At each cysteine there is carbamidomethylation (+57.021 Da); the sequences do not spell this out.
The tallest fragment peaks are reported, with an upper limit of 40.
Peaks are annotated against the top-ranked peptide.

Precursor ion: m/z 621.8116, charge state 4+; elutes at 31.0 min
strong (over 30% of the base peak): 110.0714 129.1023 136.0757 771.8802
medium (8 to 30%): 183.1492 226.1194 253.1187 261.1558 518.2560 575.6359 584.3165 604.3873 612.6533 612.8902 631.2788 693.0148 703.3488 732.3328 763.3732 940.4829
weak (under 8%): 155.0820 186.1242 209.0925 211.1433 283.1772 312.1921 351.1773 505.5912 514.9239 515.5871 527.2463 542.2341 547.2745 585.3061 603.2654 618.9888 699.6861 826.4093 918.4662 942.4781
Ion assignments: 253.12 = y2, 631.28 = y6, 732.33 = y7, 942.48 = y9, 515.59 = y14(3+), 584.32 = b5, 940.48 = b8, 703.35 = b12(2+), 771.88 = b13(2+), 514.92 = b13(3+), 547.27 = b14(3+), 763.37 = b13-17(2+), 918.47 = b16-18(2+), 155.08 = int(PG), 183.15 = int(PL-28), 211.14 = int(PL), 312.19 = int(PLT), 542.23 = int(PGSHY), 110.07 = immonium H, 136.08 = immonium Y
Best hit: ARLQDQLDHRGDHPLTPGSHYA [90%]
PTMs: none | Molecular formula: C106H162N36O34 | Explained intensity: 53% | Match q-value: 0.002 | Source protein: Calcium release-activated calcium channel protein 1 (ORAI1, Q96D31) | Observed mass: 2483.217 Da | Stretches of unproven order: A1-D5, Q6-D8, H9-D12, P17-H20, Y21-A22

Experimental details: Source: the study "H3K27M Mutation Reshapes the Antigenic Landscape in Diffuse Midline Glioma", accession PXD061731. Source organism: Homo sapiens. Cell pellets lysed in CHAPS buffer; HLA-I complexes immunoprecipitated with W6/32 on magnetic protein A beads; acid elution, C18 cleanup, stepwise acetonitrile fractions pooled into three pools; nanoLC C18 90-min gradient, Orbitrap Exploris 480 DDA, HCD. Recorded for this sample: strain: BT245; material: cells; genotype: H3K27M knockout (mutant H3F3A allele disrupted); health: diffuse midline glioma, H3K27-altered; treatment: untreated; medium: tumour stem medium; extract: HLA class I immunoprecipitation (W6/32). Enzyme: none (no digestion step). MS/MS on Orbitrap Exploris 480, fragmentation by HCD.